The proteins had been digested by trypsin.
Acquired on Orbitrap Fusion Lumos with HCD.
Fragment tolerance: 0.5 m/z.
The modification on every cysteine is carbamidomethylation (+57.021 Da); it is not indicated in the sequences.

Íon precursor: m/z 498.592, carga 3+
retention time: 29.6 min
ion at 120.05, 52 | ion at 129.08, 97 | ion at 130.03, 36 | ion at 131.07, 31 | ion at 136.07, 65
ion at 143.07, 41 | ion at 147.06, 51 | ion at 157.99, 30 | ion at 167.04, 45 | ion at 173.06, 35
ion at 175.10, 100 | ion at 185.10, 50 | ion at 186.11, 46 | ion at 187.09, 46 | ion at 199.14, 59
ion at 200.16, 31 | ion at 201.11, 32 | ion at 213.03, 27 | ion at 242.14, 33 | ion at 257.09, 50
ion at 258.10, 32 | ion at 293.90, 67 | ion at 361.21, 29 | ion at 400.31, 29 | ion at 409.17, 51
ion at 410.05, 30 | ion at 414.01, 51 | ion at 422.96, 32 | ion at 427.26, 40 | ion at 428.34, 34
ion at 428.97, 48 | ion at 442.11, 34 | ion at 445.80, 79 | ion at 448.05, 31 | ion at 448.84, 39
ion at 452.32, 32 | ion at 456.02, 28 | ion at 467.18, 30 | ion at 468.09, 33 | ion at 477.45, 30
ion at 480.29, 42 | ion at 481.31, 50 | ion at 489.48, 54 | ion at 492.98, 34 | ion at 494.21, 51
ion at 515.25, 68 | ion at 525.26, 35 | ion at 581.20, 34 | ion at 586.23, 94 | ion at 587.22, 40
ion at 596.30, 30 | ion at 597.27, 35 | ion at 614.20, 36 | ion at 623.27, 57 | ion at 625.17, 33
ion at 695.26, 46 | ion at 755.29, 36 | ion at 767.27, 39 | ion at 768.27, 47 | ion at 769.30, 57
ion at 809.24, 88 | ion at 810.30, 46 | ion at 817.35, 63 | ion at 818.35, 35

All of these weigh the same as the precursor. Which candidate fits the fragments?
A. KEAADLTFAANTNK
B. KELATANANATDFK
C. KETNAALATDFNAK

KELATANANATDFK (B). For the b and y ions, the match counts are 7 for A, 12 for B and 6 for C.

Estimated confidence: secure, 99%
Peak identities:
  147.06 y(1)
  409.17 y(3)
  581.20 y(5)
  695.26 y(6)
  442.11 b(4)
  614.20 b(6)
  400.31 b(8)^2
  467.18 y(9)-H2O^2
  120.05 imm(F)